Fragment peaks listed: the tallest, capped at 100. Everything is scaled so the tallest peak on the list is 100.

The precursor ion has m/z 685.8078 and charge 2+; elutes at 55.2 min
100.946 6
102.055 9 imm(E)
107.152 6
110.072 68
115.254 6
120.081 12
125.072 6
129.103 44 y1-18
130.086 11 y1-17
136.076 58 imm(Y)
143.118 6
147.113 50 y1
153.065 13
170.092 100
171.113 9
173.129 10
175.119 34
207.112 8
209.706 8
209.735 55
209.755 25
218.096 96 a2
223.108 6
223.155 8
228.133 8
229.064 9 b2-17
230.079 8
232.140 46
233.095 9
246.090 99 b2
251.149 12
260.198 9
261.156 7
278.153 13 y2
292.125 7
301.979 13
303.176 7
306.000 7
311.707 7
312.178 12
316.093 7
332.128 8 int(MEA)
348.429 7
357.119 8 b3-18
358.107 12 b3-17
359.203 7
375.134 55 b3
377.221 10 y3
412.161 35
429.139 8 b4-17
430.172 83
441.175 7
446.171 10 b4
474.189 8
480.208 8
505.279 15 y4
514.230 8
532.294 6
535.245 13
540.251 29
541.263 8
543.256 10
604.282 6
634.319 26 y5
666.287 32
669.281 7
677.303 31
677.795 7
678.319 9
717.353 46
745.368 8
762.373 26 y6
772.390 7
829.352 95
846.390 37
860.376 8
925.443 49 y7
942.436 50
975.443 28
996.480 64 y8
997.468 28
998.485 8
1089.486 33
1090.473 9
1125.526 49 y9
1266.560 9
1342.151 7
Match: NMEAYQEQVMK (near certain, 99%)
Precursor error: +0.3 ppm
Intensity explained: 37%

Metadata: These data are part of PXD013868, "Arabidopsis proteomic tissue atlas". The analysed material came from Arabidopsis thaliana. Recorded for this sample: strain: Columbia-0; genotype: wild type. The protease used was trypsin. Measured on Q Exactive HF (HCD).